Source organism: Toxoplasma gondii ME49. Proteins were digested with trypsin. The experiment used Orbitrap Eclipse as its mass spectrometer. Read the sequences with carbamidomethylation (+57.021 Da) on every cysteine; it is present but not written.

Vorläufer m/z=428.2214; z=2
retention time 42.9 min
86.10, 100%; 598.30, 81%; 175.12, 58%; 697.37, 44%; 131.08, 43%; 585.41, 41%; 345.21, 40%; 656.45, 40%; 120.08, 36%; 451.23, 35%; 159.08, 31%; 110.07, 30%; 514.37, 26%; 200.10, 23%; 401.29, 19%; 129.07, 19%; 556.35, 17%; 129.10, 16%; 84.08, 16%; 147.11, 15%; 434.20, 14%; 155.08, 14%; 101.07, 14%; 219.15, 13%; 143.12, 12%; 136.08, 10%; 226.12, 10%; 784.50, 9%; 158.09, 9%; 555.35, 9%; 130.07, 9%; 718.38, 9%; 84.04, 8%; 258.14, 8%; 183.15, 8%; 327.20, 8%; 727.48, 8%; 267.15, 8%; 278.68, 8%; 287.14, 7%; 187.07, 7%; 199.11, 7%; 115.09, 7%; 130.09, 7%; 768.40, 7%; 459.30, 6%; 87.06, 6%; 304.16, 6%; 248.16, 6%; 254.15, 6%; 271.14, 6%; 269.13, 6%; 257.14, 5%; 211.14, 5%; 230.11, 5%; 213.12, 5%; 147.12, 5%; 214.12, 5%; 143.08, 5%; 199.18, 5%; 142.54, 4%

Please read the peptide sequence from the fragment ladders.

The neutral mass calculated from the precursor m/z 428.2214 and charge 2+ is 854.428 Da.

y series, C-terminal end first, starting from the mass of water plus a proton (19.018):
y1 175.12: +156.10 = R
y2 304.16: +129.04 = E
y3 451.23: +147.07 = F
y4 598.30: +147.07 = F
y5 697.37: +99.07 = V
y6 768.40: +71.03 = A
Taking the last y ion from MH+ leaves 87.04 = S

b series, N-terminal residue first, counted from a proton (1.007):
b2 159.08: +158.07 = a gap, perhaps A + S, or G + T
b3 258.14: +99.06 = V

The matching sequence is SAVFFER, which has a calculated mass of 854.429 Da.

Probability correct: 99%
Fragment annotation:
imm. E-H2O 84.04
imm. F 120.08
a2 131.08
y1-NH3 158.09
b2 159.08
y1 175.12
b3 258.14
y2-NH3 287.14
y2 304.16
y3-NH3 434.20
y3 451.23
y4 598.30
y5 697.37
y6 768.40